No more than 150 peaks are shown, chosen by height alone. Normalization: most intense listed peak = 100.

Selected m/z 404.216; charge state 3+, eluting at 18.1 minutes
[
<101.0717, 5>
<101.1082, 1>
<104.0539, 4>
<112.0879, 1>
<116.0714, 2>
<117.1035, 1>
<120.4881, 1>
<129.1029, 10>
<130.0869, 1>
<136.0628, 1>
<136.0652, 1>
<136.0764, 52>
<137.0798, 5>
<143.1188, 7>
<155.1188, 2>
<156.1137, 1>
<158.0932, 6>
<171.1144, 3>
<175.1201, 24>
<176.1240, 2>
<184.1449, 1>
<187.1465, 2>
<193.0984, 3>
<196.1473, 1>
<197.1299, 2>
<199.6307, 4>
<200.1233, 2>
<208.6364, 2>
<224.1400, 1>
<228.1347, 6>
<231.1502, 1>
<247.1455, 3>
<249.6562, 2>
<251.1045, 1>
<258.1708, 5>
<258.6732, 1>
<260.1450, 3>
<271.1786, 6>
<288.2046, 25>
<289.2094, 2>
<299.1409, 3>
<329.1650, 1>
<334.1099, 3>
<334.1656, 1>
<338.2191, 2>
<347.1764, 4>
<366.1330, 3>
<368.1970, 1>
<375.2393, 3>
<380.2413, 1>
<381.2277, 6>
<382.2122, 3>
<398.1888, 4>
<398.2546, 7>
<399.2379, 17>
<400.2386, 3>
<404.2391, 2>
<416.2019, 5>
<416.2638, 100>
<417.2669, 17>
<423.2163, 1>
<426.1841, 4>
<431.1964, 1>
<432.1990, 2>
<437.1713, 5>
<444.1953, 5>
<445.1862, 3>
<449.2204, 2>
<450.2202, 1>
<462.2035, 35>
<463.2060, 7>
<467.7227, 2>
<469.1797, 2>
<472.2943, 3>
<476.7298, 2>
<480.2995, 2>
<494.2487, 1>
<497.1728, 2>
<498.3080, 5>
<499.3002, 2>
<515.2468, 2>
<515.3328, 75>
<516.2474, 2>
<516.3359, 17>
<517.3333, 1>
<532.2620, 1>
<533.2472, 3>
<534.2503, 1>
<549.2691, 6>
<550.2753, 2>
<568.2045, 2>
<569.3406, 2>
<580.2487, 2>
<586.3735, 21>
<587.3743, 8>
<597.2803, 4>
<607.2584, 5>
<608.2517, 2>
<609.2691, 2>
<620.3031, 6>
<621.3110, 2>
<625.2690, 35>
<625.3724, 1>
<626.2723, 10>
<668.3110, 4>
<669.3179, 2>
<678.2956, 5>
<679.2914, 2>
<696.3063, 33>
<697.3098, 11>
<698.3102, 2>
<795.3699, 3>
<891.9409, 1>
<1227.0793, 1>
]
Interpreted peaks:
- 175.12: y1 +R
- 288.20: y2 +L
- 416.26: y3 +Q
- 208.64: y3++
- 515.33: y4 +V
- 258.17: y4++
- 586.37: y5 +A
- 260.15: b2 +KM
- 347.18: b3 +S
- 462.20: b4 +D
- 625.27: b5 +Y
- 696.31: b6 +A
- 795.37: b7 +V
- 398.19: b7++
- 158.09: y1-NH3
- 271.18: y2-NH3
- 398.25: y3-H2O
- 399.24: y3-NH3
- 200.12: y3-NH3++
- 498.31: y4-NH3
- 249.66: y4-NH3++
- 569.34: y5-NH3
- 329.17: b3-H2O
- 444.20: b4-H2O
- 607.26: b5-H2O
- 678.30: b6-H2O
- 101.11: a1
- 668.31: a6
- 143.12: internal-AV-CO
- 171.11: internal-AV
- 228.13: internal-VQ
- 334.11: internal-MSD
- 366.13: internal-SDY
- 437.17: internal-SDYA
- 497.17: internal-MSDY
- 101.07: immonium Q
- 104.05: immonium M
- 112.09: immonium R-NH3
- 136.08: immonium Y
- 137.08: immonium Y M+1
- 176.12: y1 M+1
- 258.67: y4++ M+1
- 289.21: y2 M+1
- 400.24: y3-NH3 M+1
- 417.27: y3 M+1
- 463.21: b4 M+1
- 516.34: y4 M+1
- 587.37: y5 M+1
- 626.27: b5 M+1
- 669.32: a6 M+1
- 697.31: b6 M+1
- 698.31: b6 M+2
Proposed sequence: KMSDYAVQLR
Confidence: high
Could also be: none
Formula: C52H87N15O16S | Backbone bonds with an ion: 8 of 9 | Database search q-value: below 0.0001 | From protein: Small ribosomal subunit protein uS4 (rpsD, A0A4P6HSP9) | Stretches of unproven order: K1-M2

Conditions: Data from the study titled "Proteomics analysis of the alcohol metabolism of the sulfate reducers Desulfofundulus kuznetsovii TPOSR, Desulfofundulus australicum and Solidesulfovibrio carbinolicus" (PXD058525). enzyme=trypsin. For these measurements the instrument was Orbitrap Exploris 480 and fragmentation was done by HCD.